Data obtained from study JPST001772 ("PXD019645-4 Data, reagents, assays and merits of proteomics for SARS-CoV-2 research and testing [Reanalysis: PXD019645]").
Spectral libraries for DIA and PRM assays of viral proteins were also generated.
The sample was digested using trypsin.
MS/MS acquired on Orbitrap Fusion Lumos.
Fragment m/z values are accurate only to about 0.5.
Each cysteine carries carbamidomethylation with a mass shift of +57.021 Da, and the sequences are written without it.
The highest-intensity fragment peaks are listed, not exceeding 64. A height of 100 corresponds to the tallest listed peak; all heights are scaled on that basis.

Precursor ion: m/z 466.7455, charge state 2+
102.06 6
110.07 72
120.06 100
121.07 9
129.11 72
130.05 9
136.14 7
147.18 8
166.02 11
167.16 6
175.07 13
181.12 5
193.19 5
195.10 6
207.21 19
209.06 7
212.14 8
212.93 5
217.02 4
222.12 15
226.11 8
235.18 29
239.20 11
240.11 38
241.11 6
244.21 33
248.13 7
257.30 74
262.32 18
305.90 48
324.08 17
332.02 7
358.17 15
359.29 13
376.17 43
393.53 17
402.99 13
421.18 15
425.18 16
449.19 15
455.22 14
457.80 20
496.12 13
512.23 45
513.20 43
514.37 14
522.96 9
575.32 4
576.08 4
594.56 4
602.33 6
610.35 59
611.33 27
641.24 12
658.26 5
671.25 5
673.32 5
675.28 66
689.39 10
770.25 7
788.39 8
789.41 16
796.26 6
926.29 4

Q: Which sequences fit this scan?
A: EKYGPNPK (99%)

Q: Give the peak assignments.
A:
mz,ion
147.18,y1
244.21,y2
358.17,y3
455.22,y4
512.23,y5
675.28,y6
421.18,b3
575.32,b5
689.39,b6
129.11,y1-H2O
226.11,y2-H2O
658.26,y6-NH3
240.11,b2-H2O
671.25,b6-H2O
102.06,a1
457.80,precursor-H2O++
136.14,Y immonium

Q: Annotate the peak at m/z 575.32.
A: Assignment for m/z 575.32: b5, i.e. the first 5 residues (EKYGP), charge 1+.

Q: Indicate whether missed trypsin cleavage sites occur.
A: The sequence shows 1: after K2.

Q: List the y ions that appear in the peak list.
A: y1, y2, y3, y4, y5 and y6.

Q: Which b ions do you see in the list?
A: b3, b5 and b6.